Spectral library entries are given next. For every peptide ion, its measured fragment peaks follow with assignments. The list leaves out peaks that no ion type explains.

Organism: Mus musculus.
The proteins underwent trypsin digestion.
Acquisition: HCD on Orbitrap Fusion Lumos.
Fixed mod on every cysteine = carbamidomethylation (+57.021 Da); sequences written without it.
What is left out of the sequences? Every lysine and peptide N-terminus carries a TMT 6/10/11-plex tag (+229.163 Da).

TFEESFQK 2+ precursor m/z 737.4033
120.08(5) (imm. F);
230.17(100) (whole tag);
249.12(2) (int(FE-CO));
277.12(4) (int(FE));
303.22(17) (a1);
331.22(33) (b1);
376.28(36) (y1);
450.29(8) (a2);
460.28(3) (b2-H2O);
478.29(17) (b2);
487.31(7) (y2-NH3);
504.33(25) (y2);
579.33(17) (a3);
607.33(32) (b3);
651.40(21) (y3);
728.40(12) (parent-H2O(2+));
795.41(11) (a5);
805.39(8) (b5-H2O);
823.40(35) (b5);
849.47(6) (y5-H2O);
867.48(25) (y5);
942.48(17) (a6);
952.46(10) (b6-H2O);
970.47(17) (b6);
978.51(4) (y6-H2O);
996.52(17) (y6);
1070.53(7) (a7);
1098.53(24) (b7);
1143.59(29) (y7)
Confidence in the match: 99%